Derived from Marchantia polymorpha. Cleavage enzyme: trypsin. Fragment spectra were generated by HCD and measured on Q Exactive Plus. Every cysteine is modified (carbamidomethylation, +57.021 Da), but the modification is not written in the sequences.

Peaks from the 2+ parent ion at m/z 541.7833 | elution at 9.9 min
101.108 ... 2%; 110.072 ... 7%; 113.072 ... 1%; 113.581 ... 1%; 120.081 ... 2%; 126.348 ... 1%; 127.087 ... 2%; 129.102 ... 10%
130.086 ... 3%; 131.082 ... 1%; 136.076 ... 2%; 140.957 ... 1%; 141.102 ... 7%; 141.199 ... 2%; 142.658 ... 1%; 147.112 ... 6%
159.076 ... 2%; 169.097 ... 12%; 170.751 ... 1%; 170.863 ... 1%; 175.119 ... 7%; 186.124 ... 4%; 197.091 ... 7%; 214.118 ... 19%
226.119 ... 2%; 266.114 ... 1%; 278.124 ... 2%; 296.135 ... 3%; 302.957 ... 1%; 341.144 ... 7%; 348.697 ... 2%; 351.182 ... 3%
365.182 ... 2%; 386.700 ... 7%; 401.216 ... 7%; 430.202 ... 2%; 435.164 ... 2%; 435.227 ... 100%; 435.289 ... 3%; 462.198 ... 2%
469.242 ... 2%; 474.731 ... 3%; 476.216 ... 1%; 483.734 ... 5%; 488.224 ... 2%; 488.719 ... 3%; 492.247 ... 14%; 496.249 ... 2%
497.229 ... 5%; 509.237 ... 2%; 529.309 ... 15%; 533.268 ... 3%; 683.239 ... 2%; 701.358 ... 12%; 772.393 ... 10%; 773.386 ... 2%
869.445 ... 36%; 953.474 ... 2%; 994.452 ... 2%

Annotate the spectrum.
imm. K 101.108 | int. PA-CO 141.102 | int. PA 169.097 | y1 175.119 | a2 186.124 | b2-NH3 197.091 | b2 214.118 | int. PAG 226.119 | int. PAGD 341.144 | y6++ 351.182 | b4-NH3 365.182 | y7++ 386.700 | y3 401.216 | y8++ 435.227 | int. PAGDK 469.242 | y9-NH3++ 483.734 | y9++ 492.247 | y4 529.309 | p-NH3++ 533.268 | y6 701.358 | y7 772.393 | y8 869.445

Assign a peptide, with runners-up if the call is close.
VNPAGDKPER, very strong

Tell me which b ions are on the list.
b2.